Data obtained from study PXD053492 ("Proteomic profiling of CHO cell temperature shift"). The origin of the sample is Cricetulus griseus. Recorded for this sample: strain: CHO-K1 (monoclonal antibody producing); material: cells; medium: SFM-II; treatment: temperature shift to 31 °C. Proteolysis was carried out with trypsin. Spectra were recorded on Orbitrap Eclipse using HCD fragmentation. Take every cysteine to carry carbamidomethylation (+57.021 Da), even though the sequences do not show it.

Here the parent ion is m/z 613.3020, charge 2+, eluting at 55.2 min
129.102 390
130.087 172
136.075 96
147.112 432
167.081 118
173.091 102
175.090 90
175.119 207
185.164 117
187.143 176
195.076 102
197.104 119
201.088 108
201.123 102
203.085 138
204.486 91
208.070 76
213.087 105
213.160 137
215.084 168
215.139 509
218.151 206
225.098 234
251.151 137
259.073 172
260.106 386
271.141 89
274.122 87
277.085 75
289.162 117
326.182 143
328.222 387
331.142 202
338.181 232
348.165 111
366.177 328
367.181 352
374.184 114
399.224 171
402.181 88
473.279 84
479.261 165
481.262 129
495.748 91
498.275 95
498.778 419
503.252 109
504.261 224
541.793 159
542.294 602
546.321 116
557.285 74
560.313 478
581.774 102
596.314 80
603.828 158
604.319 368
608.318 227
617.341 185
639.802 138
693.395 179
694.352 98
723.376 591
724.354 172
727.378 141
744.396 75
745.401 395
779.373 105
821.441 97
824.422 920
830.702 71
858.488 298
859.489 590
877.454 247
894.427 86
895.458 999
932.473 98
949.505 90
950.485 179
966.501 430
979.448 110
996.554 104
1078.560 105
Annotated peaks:
* 175.119 = y1 +R
* 289.162 = y2 +N
* 473.279 = y4 +AL
* 560.313 = y5 +S
* 723.376 = y6 +Y
* 824.422 = y7 +T
* 895.458 = y8 +A
* 966.501 = y9 +A
* 260.106 = b3 +GAM
* 331.142 = b4 +A
* 402.181 = b5 +A
* 877.454 = y8-H2O
* 374.184 = a5
* 274.122 = AMA internal
* 136.075 = immonium Y
Proposed sequence: GAMAATYSALNR
Match confidence: confident
PTMs: none
Precursor error: -2.2 ppm
Stretches of unproven order: G1-M3, A9-L10